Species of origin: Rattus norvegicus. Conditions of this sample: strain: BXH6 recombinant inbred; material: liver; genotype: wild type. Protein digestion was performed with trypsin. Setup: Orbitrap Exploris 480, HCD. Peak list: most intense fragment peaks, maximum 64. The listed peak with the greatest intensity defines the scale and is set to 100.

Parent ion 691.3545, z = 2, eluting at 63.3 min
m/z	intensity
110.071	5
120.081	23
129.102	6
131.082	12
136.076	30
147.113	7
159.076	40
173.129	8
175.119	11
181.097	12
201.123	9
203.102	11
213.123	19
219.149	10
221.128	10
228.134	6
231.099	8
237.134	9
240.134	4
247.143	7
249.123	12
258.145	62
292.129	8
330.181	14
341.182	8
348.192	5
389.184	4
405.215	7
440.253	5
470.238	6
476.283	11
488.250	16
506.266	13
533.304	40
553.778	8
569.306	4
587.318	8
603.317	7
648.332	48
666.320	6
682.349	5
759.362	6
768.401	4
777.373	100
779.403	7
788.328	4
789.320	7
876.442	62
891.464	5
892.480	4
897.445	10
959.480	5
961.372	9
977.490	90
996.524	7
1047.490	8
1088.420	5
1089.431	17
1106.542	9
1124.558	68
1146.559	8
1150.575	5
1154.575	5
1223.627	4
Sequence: LNSAVEYVPYAR
Match confidence: fairly high
Lower-ranked matches: none close
Formula: C63H96N16O19; Calculated mass: 1380.7038 Da; Precursor mass error: -6.7 ppm; Intensity explained: 33%; Cleavages seen: 7 of 11; Protein's organism: Rattus norvegicus; Observed mass: 1380.694 Da
Peak assignments:
110.071	5	?
120.081	23	?
129.102	6	?
131.082	12	?
136.076	30	imm Y
147.113	7	?
159.076	40	?
173.129	8	?
175.119	11	y1
181.097	12	?
201.123	9	?
203.102	11	?
213.123	19	?
219.149	10	?
221.128	10	?
228.134	6	b2
231.099	8	?
237.134	9	?
240.134	4	SAV-H2O internal
247.143	7	?
249.123	12	?
258.145	62	SAV internal
292.129	8	?
330.181	14	?
341.182	8	?
348.192	5	?
389.184	4	?
405.215	7	?
440.253	5	?
470.238	6	?
476.283	11	?
488.250	16	?
506.266	13	y4
533.304	40	?
553.778	8	?
569.306	4	?
587.318	8	?
603.317	7	?
648.332	48	?
666.320	6	?
682.349	5	p-H2O²⁺
759.362	6	b7-H2O
768.401	4	y6
777.373	100	b7
779.403	7	?
788.328	4	?
789.320	7	?
876.442	62	b8
891.464	5	?
892.480	4	?
897.445	10	y7
959.480	5	?
961.372	9	?
977.490	90	?
996.524	7	y8
1047.490	8	?
1088.420	5	?
1089.431	17	?
1106.542	9	?
1124.558	68	?
1146.559	8	?
1150.575	5	?
1154.575	5	y10
1223.627	4	?